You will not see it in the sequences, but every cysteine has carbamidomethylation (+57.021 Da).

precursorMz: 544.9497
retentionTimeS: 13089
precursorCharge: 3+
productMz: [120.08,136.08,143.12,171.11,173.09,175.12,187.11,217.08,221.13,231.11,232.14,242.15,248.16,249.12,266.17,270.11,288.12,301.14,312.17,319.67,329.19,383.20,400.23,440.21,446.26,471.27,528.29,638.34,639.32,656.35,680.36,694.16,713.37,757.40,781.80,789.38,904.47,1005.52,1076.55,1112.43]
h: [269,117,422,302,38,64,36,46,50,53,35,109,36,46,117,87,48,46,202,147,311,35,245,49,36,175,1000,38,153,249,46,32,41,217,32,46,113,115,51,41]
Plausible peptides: {"GLATDVATFTQGAAPGR": "very high, 99%"}
PTMs: none
Chemical formula: C70H113N21O24
Monoisotopic mass: 1631.8267 Da
Error: +0.3 ppm
Bond coverage: 13 of 16
Protein: Perilipin-4 (PLIN4, Q96Q06)
Protein positions: 1115-1131
Protein's organism: Homo sapiens
Order taken from the database: G1-L2, T4-V6
Annotation:
m/z 120.08: F immonium
m/z 143.12: a2
m/z 171.11: b2
m/z 173.09: internal AT
m/z 175.12: y1
m/z 217.08: internal TD
m/z 221.13: internal TF-CO
m/z 231.11: internal TF-H2O
m/z 232.14: y2
m/z 242.15: b3
m/z 249.12: internal TF
m/z 270.11: internal ATD-H2O
m/z 288.12: internal ATD
m/z 312.17: y3-NH3
m/z 329.19: y3
m/z 383.20: y4-NH3
m/z 400.23: y4
m/z 440.21: b5-H2O
m/z 471.27: y5
m/z 528.29: y6
m/z 639.32: y7-NH3
m/z 656.35: y7
m/z 757.40: y8
m/z 904.47: y9
m/z 1005.52: y10
m/z 1076.55: y11

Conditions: The sample was sourced from Homo sapiens. Sample details: material: omental adipose tissue; method: label-free, Q Exactive. Enzyme used for proteolysis: trypsin. Acquired with HCD fragmentation.